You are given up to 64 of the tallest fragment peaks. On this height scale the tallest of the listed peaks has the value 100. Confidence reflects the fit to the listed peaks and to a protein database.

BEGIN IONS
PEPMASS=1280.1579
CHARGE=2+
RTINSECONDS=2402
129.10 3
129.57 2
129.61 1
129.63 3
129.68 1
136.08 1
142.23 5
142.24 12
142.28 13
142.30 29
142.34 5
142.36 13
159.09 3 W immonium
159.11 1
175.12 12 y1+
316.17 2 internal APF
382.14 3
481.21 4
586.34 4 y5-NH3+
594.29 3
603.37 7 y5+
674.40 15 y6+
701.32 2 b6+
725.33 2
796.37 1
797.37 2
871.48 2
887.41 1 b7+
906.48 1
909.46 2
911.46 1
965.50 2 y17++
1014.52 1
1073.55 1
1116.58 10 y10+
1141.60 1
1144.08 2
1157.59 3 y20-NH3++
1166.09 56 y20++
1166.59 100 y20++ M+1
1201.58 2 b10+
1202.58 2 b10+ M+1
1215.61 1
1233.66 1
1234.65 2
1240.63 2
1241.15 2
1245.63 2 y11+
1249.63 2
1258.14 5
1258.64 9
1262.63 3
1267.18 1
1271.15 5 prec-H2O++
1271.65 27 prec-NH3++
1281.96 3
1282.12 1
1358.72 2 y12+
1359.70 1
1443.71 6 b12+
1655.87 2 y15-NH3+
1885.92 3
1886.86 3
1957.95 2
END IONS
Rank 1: LDWTNAWTGRLEGQQEAPFALR
Estimated confidence: fairly confident, 90%
Chemical formula: C115H171N33O34
Share of listed intensity explained: 63%
Bonds covered: 10 of 21
Order taken from the database: L1-D2, W3-N5, T8-R10, G13-E16, P18-L21

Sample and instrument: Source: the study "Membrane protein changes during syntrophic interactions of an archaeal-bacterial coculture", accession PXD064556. The study covers Nitratidesulfovibrio vulgaris str. Hildenborough and Methanococcus maripaludis S2. Sample details: material: whole cells; medium: CCMA medium, anaerobic, 37 °C; time: stationary phase. Cleavage enzyme: trypsin. Instrument: Orbitrap Exploris 480; fragmentation: HCD.